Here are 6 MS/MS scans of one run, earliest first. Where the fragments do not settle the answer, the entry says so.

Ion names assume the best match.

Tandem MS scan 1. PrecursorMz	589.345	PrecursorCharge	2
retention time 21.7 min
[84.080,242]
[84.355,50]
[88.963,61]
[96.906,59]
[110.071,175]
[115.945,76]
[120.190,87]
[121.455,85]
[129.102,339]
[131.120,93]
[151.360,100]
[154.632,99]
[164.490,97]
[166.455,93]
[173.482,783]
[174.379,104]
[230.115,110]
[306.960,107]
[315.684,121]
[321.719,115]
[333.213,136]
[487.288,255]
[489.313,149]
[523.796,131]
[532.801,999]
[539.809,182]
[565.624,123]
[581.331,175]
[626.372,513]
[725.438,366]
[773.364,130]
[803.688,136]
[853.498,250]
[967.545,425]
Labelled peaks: 84.080 Imm-K-NH3, 110.071 Imm-H, 333.213 y3, 487.288 b8 2+, 489.313 y4, 523.796 y9-H2O 2+, 532.801 y9 2+, 626.372 y5, 725.438 y6, 853.498 y7, 967.545 y8
Assignment: LPNQVHRKSV
Match probability: 99%
Chemical formula: C51H88N18O14

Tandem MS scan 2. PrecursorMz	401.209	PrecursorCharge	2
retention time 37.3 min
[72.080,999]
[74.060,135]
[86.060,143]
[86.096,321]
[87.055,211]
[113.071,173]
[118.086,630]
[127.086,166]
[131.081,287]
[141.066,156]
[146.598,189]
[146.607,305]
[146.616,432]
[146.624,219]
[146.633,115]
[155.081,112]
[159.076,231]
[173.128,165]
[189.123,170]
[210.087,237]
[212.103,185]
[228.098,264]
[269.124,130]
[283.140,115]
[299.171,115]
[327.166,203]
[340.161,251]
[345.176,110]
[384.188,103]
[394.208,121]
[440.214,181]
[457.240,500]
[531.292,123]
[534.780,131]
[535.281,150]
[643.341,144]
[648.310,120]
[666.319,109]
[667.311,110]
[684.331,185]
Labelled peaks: 72.080 Imm-V, 74.060 Imm-T, 87.055 Imm-N, 118.086 y1, 127.086 internal-GP-CO, 131.081 a2, 141.066 b2-H2O, 155.081 internal-GP, 159.076 b2, 189.123 y2, 212.103 internal-PN, 228.098 b3-H2O, 269.124 internal-GPN, 283.140 internal-PNA, 327.166 b4-H2O, 340.161 internal-GPNA, 345.176 b4, 384.188 b5-H2O, 440.214 y5-NH3, 457.240 y5, 643.341 y7, 666.319 b8-H2O, 684.331 b8
Assignment: GTSVGPNAV
Match probability: 85%
Chemical formula: C33H56N10O13
Protein match: Transcription factor HES-1 (HES1, Q14469)
Species: Homo sapiens

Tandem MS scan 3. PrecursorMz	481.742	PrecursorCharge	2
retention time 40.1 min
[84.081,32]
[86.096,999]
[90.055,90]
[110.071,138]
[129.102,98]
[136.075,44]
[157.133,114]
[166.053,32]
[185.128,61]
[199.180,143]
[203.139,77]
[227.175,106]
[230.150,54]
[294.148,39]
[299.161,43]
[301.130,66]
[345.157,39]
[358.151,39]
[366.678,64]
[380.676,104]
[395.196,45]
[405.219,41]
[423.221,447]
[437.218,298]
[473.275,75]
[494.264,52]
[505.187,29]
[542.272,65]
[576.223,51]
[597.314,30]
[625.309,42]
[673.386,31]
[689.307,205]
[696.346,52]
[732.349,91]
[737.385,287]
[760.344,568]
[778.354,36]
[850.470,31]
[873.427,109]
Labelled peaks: 86.096 Imm-L/I, 90.055 y1, 110.071 Imm-H, 136.075 Imm-Y, 157.133 a2, 185.128 b2, 203.139 y2, 301.130 internal-YH, 345.157 b6 2+, 358.151 internal-YHG, 380.676 b7 2+, 437.218 b8 2+, 505.187 internal-YHGM[Oxidation], 542.272 b5, 625.309 b6-CH4SO, 689.307 b6, 696.346 b7-CH4SO, 732.349 a7, 760.344 b7, 778.354 y7, 873.427 b8
Assignment: ALYHGM[Oxidation]ALA
Match probability: 90%
Chemical formula: C43H67N11O12S
Protein match: RNA polymerase II-associated protein 1 (RPAP1, Q9BWH6)
Species: Homo sapiens
Further peaks fit a co-eluting peptide: ILSGVVTKM[Oxidation], 2+, precursor 482.28. Ions: 166.053 y1, 227.175 b2, 294.148 y2, 395.196 y3, 494.264 y4, 737.385 y7, 850.470 y8

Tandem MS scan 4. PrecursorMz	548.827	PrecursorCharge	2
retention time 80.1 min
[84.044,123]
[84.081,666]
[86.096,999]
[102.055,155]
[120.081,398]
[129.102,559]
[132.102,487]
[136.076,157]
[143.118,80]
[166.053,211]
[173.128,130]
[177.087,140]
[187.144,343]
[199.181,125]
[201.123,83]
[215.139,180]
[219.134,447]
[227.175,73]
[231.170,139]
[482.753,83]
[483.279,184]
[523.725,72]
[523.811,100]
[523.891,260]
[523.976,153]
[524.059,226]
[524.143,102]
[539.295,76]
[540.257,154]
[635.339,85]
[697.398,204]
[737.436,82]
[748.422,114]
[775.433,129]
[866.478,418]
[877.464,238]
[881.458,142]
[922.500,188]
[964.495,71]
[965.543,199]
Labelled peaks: 84.044 Imm-E-H2O, 84.081 Imm-K-NH3, 86.096 Imm-L/I, 102.055 Imm-E, 132.102 y1, 231.170 y2, 483.279 b9 2+, 737.436 b7, 866.478 b8, 965.543 b9
Assignment: KMLGPPLEVL
Match probability: 90%
Chemical formula: C51H89N11O13S
Protein match: Serine/threonine-protein kinase greatwall (MASTL, Q96GX5)
Species: Homo sapiens
Further peaks fit a co-eluting peptide: TLKEYLESL, 2+, precursor 548.30. Ions: 215.139 b2, 219.134 y2, 635.339 b5, 748.422 b6, 877.464 b7, 881.458 y7, 964.495 b8

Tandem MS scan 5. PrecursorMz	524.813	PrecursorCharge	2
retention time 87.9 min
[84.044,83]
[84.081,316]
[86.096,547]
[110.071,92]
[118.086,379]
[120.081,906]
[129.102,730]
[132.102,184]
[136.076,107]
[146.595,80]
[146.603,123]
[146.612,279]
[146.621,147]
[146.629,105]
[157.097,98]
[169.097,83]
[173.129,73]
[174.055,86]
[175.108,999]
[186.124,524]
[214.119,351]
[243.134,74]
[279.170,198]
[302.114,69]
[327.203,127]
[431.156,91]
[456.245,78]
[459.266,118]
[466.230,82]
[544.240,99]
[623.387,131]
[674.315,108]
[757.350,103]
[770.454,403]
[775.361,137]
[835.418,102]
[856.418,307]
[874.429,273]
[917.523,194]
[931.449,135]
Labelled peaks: 84.044 Imm-Q-NH3, 84.081 Imm-K-NH3, 86.096 Imm-L/I, 120.081 Imm-F, 132.102 y1, 279.170 y2, 459.266 b8 2+, 623.387 b6, 770.454 b7, 917.523 b8
Assignment: KIQGPVFFL
Match probability: 75%

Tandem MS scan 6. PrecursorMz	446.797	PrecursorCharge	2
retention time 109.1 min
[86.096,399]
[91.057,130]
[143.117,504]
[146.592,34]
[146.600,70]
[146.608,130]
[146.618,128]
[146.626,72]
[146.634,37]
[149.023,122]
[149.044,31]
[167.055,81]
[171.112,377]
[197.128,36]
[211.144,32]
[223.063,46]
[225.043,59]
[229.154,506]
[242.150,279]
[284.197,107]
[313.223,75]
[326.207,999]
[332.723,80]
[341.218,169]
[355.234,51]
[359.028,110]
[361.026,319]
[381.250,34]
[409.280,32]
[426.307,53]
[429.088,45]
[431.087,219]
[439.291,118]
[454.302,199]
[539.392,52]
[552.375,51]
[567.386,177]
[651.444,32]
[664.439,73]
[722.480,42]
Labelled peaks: 86.096 Imm-L/I, 143.117 a2, 171.112 b2, 211.144 y2-H2O, 229.154 y2, 242.150 b3, 284.197 internal-LAV, 313.223 a4, 326.207 y3, 341.218 b4, 426.307 a5, 439.291 y4, 454.302 b5, 539.392 a6, 552.375 y5, 567.386 b6, 651.444 y6, 664.439 b7, 722.480 y7
Assignment: GLAVILPPL
Match probability: 98%
Chemical formula: C44H77N9O10
Protein match: NADH dehydrogenase [ubiquinone] 1 alpha subcomplex subunit 3 (NDUFA3, O95167)
Species: Homo sapiens

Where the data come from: Derived from Homo sapiens. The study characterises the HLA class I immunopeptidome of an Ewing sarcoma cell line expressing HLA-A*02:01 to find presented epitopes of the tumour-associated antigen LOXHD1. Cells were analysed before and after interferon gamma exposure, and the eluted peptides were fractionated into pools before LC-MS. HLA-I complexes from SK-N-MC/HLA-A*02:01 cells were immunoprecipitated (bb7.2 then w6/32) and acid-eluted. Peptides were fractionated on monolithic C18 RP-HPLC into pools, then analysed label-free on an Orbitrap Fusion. Sample details: run type: fraction series; strain: SK-N-MC expressing HLA-A*02:01; material: cells; health: Ewing sarcoma; treatment: interferon gamma; dose: 100 IU/mL; time: 24 h; extract: HLA class I peptides (bb7.2 immunoprecipitation); fraction: 9. Protease treatment was omitted before the peptides were measured. Fragmentation was carried out by HCD, with Orbitrap Fusion as the instrument.